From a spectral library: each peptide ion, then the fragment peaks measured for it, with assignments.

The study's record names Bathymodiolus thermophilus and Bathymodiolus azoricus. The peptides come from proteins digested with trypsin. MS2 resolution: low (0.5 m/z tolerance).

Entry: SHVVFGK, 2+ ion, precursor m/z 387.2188
147.19 3 y1
175.14 6
179.14 4
185.14 4
186.22 3
187.24 5
195.12 3
197.24 7 a2
204.22 7 y2
207.06 5
208.15 10
216.27 4
225.13 62 b2
226.22 6
231.08 3
267.33 4
271.39 3
274.36 9
275.37 5
295.22 3
306.41 3
307.80 4
317.34 5
318.59 3
324.36 23 b3
325.41 3
327.16 5
333.44 3
343.88 60 y6^2
344.97 5
351.28 18 y3
352.78 5
355.94 4
360.91 8
368.56 6
369.55 21
370.31 5
378.16 73 parent-H2O^2
378.80 19
379.42 6
380.58 3
381.83 4
423.39 12 b4
424.32 4 b4+i
450.40 29 y4
451.43 6 y4+i
477.45 7
479.66 3
480.32 4
483.85 4
488.77 16
497.30 4
515.74 4
524.35 8
549.35 100 y5
550.32 26 y5+i
557.49 11
559.47 4
560.39 4
570.55 6 b5
588.44 6
602.45 6
627.44 7 b6
661.49 3
Estimated probability: 0.99

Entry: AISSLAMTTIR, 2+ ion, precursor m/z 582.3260
175.14 4 y1
185.22 7 b2
227.23 4
272.26 5 b3
288.34 9 y2
341.31 9 b4-H2O
359.32 7 b4
389.43 21 y3
426.38 5
436.45 7
444.37 9 a5
454.38 34 b5-H2O
472.33 30 b5
473.47 5 b5+i
474.94 4
481.38 5
490.38 39 y4
491.41 5 y4+i
501.00 4
507.34 5
525.33 8 b6-H2O
535.38 11
543.33 31 b6
544.51 5 b6+i
551.47 5
561.26 5
562.19 5
563.21 4
564.38 42
564.99 21
570.07 6
573.32 63 parent-H2O^2
574.00 19
603.21 5
621.42 56 y5
622.43 12 y5+i
636.45 4
656.48 7 b7-H2O
659.72 4
660.43 8
674.43 18 b7
675.44 5
678.69 4
692.45 100 y6
693.47 21 y6+i
709.43 13
721.62 12
751.68 4
757.30 8
758.85 46
759.46 16
760.06 5
770.81 8
771.66 12
775.44 12 b8
805.49 12 y7
806.58 4 y7+i
858.52 4 b9-H2O
876.57 5 b9
892.58 12 y8
971.56 5 b10-H2O
979.52 47 y9
980.54 19 y9+i
989.62 4 b10
Estimated probability: 0.99